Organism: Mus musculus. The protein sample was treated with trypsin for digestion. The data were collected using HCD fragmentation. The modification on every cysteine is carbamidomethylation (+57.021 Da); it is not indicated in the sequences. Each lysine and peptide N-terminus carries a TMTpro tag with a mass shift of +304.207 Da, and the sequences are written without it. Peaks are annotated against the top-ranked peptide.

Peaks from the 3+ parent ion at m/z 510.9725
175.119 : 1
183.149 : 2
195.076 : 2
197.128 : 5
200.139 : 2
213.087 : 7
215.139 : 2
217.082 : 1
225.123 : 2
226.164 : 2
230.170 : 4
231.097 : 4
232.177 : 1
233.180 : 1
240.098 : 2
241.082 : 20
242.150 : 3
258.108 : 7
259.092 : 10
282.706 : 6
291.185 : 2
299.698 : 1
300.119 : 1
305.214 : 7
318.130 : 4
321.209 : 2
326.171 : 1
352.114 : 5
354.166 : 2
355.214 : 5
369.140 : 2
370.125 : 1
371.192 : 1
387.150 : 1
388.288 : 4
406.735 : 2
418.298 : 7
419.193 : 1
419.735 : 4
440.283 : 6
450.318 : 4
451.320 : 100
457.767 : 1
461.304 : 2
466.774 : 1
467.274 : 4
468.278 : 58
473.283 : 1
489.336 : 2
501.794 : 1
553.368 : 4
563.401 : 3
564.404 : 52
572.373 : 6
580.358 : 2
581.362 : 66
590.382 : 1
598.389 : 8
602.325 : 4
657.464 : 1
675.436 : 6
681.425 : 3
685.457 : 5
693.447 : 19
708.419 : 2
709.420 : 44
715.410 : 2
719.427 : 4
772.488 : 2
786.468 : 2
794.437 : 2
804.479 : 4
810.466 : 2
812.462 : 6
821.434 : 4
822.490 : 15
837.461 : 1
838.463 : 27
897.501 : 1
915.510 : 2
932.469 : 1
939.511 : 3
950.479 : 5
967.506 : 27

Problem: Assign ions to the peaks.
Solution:
226.164,y1(2+)
231.097,internal EE-CO
240.098,internal QE-H2O
241.082,internal EE-H2O
242.150,internal LQ
258.108,internal QE
259.092,internal EE
282.706,y2(2+)
305.214,whole tag
355.214,y6(3+)
369.140,internal QEE-H2O
371.192,internal LQE
387.150,internal QEE
440.283,a1
451.320,y1
466.774,y5-H2O(2+)
468.278,b1
553.368,a2
564.404,y2
581.362,b2
675.436,y3-H2O
681.425,a3
693.447,y3
709.420,b3
804.479,y4-H2O
810.466,a4
821.434,b4-NH3
822.490,y4
838.463,b4
939.511,a5
950.479,b5-NH3
967.506,b5

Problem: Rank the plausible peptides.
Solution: YLQEELK (secure, 99%)